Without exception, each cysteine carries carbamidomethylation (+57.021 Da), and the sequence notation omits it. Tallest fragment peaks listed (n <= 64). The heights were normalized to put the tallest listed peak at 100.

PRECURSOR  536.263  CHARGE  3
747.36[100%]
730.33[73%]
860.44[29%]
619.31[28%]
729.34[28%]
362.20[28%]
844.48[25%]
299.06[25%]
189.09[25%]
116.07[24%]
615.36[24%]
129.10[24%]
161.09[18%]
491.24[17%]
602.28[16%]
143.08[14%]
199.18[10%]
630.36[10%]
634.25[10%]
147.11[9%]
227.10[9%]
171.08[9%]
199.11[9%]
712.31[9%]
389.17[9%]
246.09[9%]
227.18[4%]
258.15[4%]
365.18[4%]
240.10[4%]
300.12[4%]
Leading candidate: STEAMNLLQQESQK (confident)
Mods: none
Molecular formula: C65H111N19O26S
Theoretical neutral mass: 1605.7668 Da
Matched intensity: 75%
Backbone bonds with an ion: 9 of 13
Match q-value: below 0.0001
Protein: Methyl-accepting chemotaxis protein McpS (mcpS, Q88E10)
Observed mass: 1605.767 Da
Order taken from the database: S1-T2, E3-A4, M5-N6, S12-Q13
Interpreted peaks:
y1 147.11
y3 362.20
y4 491.24
y5 619.31
y6 747.36
y7 860.44
b2 189.09
b4 389.17
b6 634.25
y1-H2O 129.10
y2-NH3 258.15
y5-NH3 602.28
y6-H2O 729.34
y6-NH3 730.33
y6-H2O++ 365.18
b2-H2O 171.08
b3-H2O 300.12
a2 161.09
internal-LL-CO 199.18
internal-LL 227.18
internal-MN 246.09

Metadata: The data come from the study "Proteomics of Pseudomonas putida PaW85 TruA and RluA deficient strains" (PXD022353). Sample species: Pseudomonas putida KT2440. Recorded for this sample: strain: PaW85 (KT2440 isogenic); material: whole cells; genotype: wild type; medium: M9 glucose + casamino acids; time: mid-log phase. Proteolytic enzyme: trypsin. The instrument in this experiment was LTQ Orbitrap XL.